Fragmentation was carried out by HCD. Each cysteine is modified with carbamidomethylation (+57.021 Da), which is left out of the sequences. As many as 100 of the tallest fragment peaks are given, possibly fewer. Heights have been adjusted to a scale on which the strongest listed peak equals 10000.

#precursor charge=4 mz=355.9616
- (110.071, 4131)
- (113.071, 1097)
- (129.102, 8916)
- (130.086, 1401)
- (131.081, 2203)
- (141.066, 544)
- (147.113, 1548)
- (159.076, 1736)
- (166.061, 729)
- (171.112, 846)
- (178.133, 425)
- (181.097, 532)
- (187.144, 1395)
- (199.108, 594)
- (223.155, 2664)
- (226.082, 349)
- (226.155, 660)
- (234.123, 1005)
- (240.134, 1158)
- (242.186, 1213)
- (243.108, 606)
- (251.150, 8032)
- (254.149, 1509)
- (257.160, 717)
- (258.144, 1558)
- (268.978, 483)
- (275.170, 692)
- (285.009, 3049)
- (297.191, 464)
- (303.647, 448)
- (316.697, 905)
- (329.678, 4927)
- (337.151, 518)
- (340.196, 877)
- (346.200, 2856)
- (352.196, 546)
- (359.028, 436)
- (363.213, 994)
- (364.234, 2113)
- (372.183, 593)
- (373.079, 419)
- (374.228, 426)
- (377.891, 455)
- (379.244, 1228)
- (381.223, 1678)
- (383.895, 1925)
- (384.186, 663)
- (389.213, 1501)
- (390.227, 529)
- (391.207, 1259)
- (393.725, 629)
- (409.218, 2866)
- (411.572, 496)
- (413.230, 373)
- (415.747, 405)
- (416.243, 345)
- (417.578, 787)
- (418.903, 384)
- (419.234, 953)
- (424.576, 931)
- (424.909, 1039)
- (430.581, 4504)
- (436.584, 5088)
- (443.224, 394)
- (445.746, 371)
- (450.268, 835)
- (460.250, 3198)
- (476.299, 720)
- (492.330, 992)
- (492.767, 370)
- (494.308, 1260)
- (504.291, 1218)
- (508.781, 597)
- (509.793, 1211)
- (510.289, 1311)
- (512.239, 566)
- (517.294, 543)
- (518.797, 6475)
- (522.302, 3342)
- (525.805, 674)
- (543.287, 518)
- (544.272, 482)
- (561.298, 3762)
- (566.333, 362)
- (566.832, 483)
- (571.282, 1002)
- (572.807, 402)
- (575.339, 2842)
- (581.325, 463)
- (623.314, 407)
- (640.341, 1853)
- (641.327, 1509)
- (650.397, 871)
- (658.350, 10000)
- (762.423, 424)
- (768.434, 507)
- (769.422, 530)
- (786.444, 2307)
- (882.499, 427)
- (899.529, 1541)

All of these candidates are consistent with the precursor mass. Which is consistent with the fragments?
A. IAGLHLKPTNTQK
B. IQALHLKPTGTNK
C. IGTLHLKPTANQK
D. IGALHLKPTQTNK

It's C: IGTLHLKPTANQK.

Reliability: 0.99
Fragment ions: 110.07: imm(H), 129.10: y1-H2O, 130.09: y1-NH3, 131.08: int GT-CO, 141.07: int GT-H2O, 147.11: y1, 159.08: int GT, 171.11: b2, 181.10: int PT-H2O, 199.11: int PT, 223.16: int LH-CO, 226.16: int KP, 242.19: int LK, 243.11: int NQ, 251.15: int LH, 254.15: b3-H2O, 257.16: y2-H2O, 258.14: y2-NH3, 275.17: y2, 329.68: y6²⁺, 346.20: y9³⁺, 352.20: int TLH, 364.23: int LHL, 372.18: y3-NH3, 379.24: int HLK, 383.90: y10³⁺, 384.19: int PTAN, 389.21: y3, 393.73: y7²⁺, 409.22: int GTLH, 417.58: y11³⁺, 436.58: y12³⁺, 443.22: y4-NH3, 450.27: y8²⁺, 460.25: y4, 476.30: int HLKP, 492.33: int LHLK, 494.31: a5, 504.29: b5-H2O, 509.79: y9-H2O²⁺, 510.29: y9-NH3²⁺, 518.80: y9²⁺, 522.30: b5, 543.29: y5-H2O, 544.27: y5-NH3, 561.30: y5, 566.33: y10-H2O²⁺, 566.83: y10-H2O²⁺ 13C, 575.34: y10²⁺, 640.34: y6-H2O, 641.33: y6-NH3, 658.35: y6, 768.43: y7-H2O, 769.42: y7-NH3, 786.44: y7, 882.50: y8-NH3, 899.53: y8